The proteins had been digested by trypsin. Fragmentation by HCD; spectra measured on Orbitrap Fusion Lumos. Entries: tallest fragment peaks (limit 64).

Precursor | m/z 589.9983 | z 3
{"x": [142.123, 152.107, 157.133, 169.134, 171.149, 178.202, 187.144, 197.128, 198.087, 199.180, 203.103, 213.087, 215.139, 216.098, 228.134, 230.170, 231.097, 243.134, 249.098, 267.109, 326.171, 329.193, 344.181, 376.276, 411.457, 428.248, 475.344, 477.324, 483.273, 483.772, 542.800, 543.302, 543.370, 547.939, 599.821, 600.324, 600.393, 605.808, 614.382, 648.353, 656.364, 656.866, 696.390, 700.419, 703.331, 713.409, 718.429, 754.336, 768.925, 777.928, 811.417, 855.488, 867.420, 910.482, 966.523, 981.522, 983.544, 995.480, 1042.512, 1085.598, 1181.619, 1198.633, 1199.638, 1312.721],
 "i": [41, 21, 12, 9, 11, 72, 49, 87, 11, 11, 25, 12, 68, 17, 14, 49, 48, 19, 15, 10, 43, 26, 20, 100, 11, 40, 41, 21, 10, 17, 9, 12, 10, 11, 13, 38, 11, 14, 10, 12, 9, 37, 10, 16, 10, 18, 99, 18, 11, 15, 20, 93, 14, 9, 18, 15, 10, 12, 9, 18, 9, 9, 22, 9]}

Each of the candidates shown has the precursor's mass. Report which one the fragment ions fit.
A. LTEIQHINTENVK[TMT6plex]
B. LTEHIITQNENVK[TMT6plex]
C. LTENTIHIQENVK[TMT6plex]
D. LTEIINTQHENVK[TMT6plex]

Best fit: D
Matched b and y ions stand at 6 for A, 5 for B, 5 for C and 12 for D.

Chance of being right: 99%
Fragment ions: 187.144 = a2; 197.128 = b2-18; 198.087 = int NT-18; 203.103 = int TE-28; 213.087 = int TE-18; 215.139 = b2; 216.098 = int NT; 228.134 = int IN; 230.170 = intact tag; 231.097 = int TE; 243.134 = int EI; 249.098 = int HE-18; 267.109 = int HE; 326.171 = b3-18; 344.181 = b3; 376.276 = y1; 428.248 = y5^2; 475.344 = y2; 483.273 = y6-18^2; 542.800 = y7^2; 543.302 = y7^2 13C; 599.821 = y8^2; 656.364 = y9^2; 700.419 = y4-18; 718.429 = y4; 855.488 = y5; 966.523 = y6-17; 983.544 = y6; 1181.619 = y8-17; 1198.633 = y8